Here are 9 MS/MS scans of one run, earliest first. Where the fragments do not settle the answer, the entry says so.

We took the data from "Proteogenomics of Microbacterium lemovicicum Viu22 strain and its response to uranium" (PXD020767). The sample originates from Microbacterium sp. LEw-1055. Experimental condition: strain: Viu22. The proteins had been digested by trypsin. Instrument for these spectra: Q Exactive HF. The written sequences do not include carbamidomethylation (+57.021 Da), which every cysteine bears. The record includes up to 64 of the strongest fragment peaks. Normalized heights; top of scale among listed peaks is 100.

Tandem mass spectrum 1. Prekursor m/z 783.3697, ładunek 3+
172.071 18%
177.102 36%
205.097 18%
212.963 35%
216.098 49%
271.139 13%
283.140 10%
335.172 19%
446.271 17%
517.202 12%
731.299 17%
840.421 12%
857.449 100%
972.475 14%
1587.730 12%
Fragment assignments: y8 (857.449) | b3 (216.098) | int. GF-CO (177.102) | int. GN (172.071) | int. GF (205.097) | y4 (446.271) | y9 (972.475) | int. GNV (271.139) | b6-NH3 (517.202) | y8-NH3 (840.421) | int. QPG (283.140)
Proposed peptides:
- SAGFGNVQPGTCTVDPNAEGNKK, 0.60

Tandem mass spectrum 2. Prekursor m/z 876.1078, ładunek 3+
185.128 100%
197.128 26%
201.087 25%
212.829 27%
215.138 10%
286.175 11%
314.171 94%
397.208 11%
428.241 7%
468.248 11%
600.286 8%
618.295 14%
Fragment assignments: b2 (185.128) | b3 (314.171) | int. PV (197.128) | int. AE (201.087) | y5 (618.295) | a3 (286.175) | int. IT (215.138) | y5-H2O (600.286) | y3-H2O (428.241)
Proposed peptides:
- LAEITAAQTGKPVEQINEDGDRDR, 0.60

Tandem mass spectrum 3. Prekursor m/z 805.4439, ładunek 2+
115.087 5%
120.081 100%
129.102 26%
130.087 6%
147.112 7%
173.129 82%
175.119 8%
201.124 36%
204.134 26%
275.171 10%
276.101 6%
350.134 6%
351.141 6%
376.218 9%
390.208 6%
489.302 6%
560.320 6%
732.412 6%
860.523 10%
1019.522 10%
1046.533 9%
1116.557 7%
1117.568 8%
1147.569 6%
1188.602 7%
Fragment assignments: immonium F (120.081) | a2 (173.129) | b2 (201.124) | y1-H2O (129.102) | y2 (204.134) | y3 (275.171) | y8 (860.523) | y4 (376.218) | y1 (147.112) | int. FSD (350.134) | y5 (489.302) | y1-NH3 (130.087)
Proposed peptides:
- SIFSDSIKDKLTAGK, 0.99
Mass error: +0.6 ppm

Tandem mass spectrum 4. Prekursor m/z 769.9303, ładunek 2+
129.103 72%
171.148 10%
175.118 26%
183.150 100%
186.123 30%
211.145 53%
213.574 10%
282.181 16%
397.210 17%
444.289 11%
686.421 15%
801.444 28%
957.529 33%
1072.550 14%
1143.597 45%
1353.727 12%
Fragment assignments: int. PL-CO (183.150) | int. PL (211.145) | y11 (1143.597) | y9 (957.529) | b2 (186.123) | y7 (801.444) | y1 (175.118) | int. PLA (282.181) | y6 (686.421) | y10 (1072.550) | y13 (1353.727) | y4 (444.289)
Proposed peptides:
- GKPLADGVDLEVVAR, 0.99
Mass error: -0.2 ppm

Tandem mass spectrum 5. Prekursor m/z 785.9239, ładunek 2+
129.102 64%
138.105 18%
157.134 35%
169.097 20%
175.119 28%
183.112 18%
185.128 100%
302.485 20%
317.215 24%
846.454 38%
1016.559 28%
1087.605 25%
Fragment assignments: b2 (185.128) | y1-H2O (129.102) | y8 (846.454) | a2 (157.134) | y10 (1016.559) | y11 (1087.605) | y3 (317.215)
Proposed peptides:
- IAANNAGITALDEGLK, 0.90
Mass error: -1.9 ppm

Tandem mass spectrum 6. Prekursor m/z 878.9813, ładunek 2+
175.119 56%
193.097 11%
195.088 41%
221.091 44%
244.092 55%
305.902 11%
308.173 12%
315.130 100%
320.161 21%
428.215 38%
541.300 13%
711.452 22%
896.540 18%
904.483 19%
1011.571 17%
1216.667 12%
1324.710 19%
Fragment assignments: y1 (175.119) | b2 (221.091) | y7 (711.452) | b3 (320.161) | y13 (1324.710) | y9 (896.540) | y10 (1011.571) | a2 (193.097)
Proposed peptides:
- GYVIAELDGQPAGVIVR, 0.90
Mass error: -2.2 ppm
Probably mixed in: DQALIALETATEAVRR/2 at m/z 878.98, with b2 (244.092) | b3 (315.130) | b4 (428.215) | b5 (541.300) | y11 (1216.667)

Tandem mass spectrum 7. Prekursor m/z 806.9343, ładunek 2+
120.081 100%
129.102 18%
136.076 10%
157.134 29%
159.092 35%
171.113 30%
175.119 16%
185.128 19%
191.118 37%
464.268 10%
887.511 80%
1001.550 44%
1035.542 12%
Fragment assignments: immonium F (120.081) | y8 (887.511) | y9 (1001.550) | immonium W (159.092) | b2 (171.113) | int. IA-CO (157.134) | int. IA (185.128) | y1 (175.119) | y4 (464.268)
Proposed peptides:
- LGAPSWNPNVIAFAR, 0.90
Mass error: +1.2 ppm

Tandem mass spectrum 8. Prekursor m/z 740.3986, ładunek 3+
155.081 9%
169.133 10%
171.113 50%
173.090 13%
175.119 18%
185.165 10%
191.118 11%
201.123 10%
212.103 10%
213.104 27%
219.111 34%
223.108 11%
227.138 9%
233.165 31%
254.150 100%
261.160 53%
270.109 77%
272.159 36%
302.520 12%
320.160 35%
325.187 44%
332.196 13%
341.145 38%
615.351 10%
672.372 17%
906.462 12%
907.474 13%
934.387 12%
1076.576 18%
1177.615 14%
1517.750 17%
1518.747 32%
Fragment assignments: b3-H2O (254.150) | int. PGD (270.109) | b2 (171.113) | b4-H2O (325.187) | int. PNE (341.145) | b3 (272.159) | int. TAF (320.160) | y10 (1076.576) | y15 (1517.750) | y6 (672.372) | y11 (1177.615) | int. AFL (332.196) | y8 (906.462) | y5 (615.351)
Proposed peptides:
- GITAFLVPGDATGLSFGPNEKK, 0.90
Mass error: +4.8 ppm

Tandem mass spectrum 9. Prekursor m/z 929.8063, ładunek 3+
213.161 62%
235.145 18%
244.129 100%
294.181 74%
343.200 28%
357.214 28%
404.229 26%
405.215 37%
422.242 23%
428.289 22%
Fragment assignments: int. SGV (244.129) | y2 (294.181) | b2 (213.161) | y3-NH3 (405.215) | b4 (357.214) | y3-H2O (404.229) | y3 (422.242)
Proposed peptides:
- VLSGVYPAGDYRGEIEFDGQIVQFK, 0.60